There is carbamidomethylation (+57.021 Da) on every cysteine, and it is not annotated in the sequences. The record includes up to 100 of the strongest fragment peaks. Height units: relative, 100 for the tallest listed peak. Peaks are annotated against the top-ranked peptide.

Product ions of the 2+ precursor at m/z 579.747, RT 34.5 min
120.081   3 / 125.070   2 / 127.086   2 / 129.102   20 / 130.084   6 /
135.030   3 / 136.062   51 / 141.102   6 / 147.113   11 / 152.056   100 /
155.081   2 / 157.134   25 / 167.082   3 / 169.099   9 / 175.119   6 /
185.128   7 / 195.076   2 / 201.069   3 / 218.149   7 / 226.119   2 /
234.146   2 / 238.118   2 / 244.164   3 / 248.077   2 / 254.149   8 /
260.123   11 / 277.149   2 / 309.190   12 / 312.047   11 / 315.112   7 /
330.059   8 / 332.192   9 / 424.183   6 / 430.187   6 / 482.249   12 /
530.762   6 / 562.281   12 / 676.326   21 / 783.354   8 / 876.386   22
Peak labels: 147.113 = y1 +K, 218.149 = y2 +A, 332.192 = y3 +N, 562.281 = y5 +TE, 676.326 = y6 +N, 185.128 = b2 +AL, 129.102 = y1-H2O, 130.084 = y1-NH3, 876.386 = y8-H3PO4, 254.149 = b3-H3PO4, 157.134 = a2, 530.762 = parent-H3PO4^2
Call: ALS(+79.97)MNTENAK
Certainty: near certain, 99%
Modified residues: phosphorylation on S3
Formula: C43H76N13O20PS
Monoisotopic mass: 1157.4788 Da
Residues whose order the peaks leave open: A1-L2, S3-M4, T6-E7

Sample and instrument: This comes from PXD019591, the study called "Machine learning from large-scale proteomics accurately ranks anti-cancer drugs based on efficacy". The analysed material came from Homo sapiens. Sample details: material: cancer cell line. Digest: trypsin. Instrument | Q Exactive Plus.